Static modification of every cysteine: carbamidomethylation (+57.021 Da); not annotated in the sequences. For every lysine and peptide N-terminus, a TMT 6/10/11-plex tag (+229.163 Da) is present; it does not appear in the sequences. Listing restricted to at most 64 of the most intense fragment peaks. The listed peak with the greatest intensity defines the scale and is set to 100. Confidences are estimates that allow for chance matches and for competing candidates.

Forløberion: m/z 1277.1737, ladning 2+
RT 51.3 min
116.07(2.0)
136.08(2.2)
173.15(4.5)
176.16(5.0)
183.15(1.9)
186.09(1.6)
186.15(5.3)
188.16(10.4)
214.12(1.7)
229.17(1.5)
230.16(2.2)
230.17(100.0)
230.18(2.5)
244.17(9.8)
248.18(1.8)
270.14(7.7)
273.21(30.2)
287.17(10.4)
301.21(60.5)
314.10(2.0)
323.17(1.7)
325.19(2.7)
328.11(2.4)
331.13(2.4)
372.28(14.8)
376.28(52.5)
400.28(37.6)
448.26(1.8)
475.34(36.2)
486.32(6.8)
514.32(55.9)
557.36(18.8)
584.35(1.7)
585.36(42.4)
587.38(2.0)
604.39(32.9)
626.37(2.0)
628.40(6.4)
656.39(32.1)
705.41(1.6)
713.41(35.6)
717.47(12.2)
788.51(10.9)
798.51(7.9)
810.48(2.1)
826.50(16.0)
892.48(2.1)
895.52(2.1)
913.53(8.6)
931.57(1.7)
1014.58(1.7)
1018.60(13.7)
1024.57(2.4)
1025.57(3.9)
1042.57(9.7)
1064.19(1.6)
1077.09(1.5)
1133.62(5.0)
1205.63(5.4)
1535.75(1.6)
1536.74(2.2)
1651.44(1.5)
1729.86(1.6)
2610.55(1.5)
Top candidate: AVNAAGLSEYSQDSE[Methyl]AIEVK
Probability correct: 90%
Alternatives: nothing close
Modifications: methylation on E15; Elemental formula: C105[13C]8H183N25[15N]2O39; Theoretical neutral mass: 2552.3376 Da; Mass error: -1.8 ppm; Intensity explained: 87%; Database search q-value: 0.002; From protein: Myomesin-1 (Myom1, Q62234); Observed mass: 2552.333 Da; Order not shown by the fragments: S11-Q12
Marked peaks:
  136.08 Imm-Y
  186.09 internal NA
  214.12 internal VN
  230.17 cleaved tag
  273.21 a1
  301.21 b1
  331.13 internal SQD
  372.28 a2
  376.28 y1
  400.28 b2
  475.34 y2
  486.32 a3
  514.32 b3
  557.36 a4
  585.36 b4
  604.39 y3
  628.40 a5
  656.39 b5
  713.41 b6
  717.47 y4
  788.51 y5
  798.51 a7
  826.50 b7
  895.52 b8-H2O
  913.53 b8
  931.57 y6
  1014.58 a9
  1018.60 y7
  1024.57 b9-H2O
  1042.57 b9
  1133.62 y8
  1205.63 b10
  1535.75 b13
  1536.74 b13+i

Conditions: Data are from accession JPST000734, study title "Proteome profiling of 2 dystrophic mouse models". The material is from Mus musculus. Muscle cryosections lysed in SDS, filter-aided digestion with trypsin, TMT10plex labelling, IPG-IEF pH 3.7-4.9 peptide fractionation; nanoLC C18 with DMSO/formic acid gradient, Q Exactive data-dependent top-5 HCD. Conditions of this sample: strain: C57BL/6 background; material: tibialis anterior muscle; health: mixed: healthy and Duchenne muscular dystrophy models; time: 16 weeks of age; multiplexed genotypes: wild type, mdx, mdx52 (3 mice each); fraction: IEF fraction 28. The digesting enzyme was trypsin. Instrument: Q Exactive (fragmentation by HCD).